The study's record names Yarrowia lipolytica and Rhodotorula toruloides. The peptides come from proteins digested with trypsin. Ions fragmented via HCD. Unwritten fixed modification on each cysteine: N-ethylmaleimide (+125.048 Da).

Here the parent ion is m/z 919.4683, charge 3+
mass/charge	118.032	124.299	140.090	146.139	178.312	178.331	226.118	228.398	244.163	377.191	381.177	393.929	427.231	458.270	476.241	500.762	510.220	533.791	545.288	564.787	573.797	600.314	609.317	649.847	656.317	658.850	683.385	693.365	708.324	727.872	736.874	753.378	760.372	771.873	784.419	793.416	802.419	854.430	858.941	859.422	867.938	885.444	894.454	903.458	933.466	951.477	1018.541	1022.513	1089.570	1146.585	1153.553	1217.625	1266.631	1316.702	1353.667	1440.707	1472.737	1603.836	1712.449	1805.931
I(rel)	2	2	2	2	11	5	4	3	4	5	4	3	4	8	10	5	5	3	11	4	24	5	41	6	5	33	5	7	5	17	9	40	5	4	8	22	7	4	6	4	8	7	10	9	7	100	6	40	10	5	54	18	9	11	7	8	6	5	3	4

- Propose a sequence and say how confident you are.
  - RVTTPQTSFAGAVSSIMAPTPPGEEPK (confident)

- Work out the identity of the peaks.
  [(244.163, "y2"), (656.317, "y6"), (753.378, "y7"), (377.191, "y7²⁺"), (854.430, "y8"), (951.477, "y9"), (476.241, "y9²⁺"), (1022.513, "y10"), (1153.553, "y11"), (1266.631, "y12"), (1353.667, "y13"), (1440.707, "y14"), (458.270, "b4"), (683.385, "b6"), (784.419, "b7"), (1018.541, "b9"), (1089.570, "b10"), (545.288, "b10²⁺"), (1146.585, "b11"), (573.797, "b11²⁺"), (1217.625, "b12"), (609.317, "b12²⁺"), (1316.702, "b13"), (658.850, "b13²⁺"), (1603.836, "b16"), (802.419, "b16²⁺"), (867.938, "b17²⁺"), (1805.931, "b18"), (903.458, "b18²⁺"), (933.466, "y9-H2O"), (427.231, "b8-H2O²⁺"), (500.762, "b9-H2O²⁺"), (564.787, "b11-H2O²⁺"), (600.314, "b12-H2O²⁺"), (649.847, "b13-H2O²⁺"), (693.365, "b14-H2O²⁺"), (1472.737, "b15-H2O"), (736.874, "b15-H2O²⁺"), (793.416, "b16-H2O²⁺"), (858.941, "b17-H2O²⁺"), (859.422, "b17-NH3²⁺"), (894.454, "b18-H2O²⁺"), (226.118, "int PQ"), (381.177, "int PPGE"), (510.220, "int PPGEE")]

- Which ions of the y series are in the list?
  y2, y6, y7, y8, y9, y10, y11, y12, y13 and y14.

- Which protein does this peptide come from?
  RHTO0S23e02014g1_1 (RHTO0S_23e02014g, A0A061BMF4, Rhodotorula toruloides), residues 345 to 371 (other genes whose proteins hold it: 1).

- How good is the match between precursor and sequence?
  With a calculated m/z of 919.4690, the error comes to -0.7 ppm.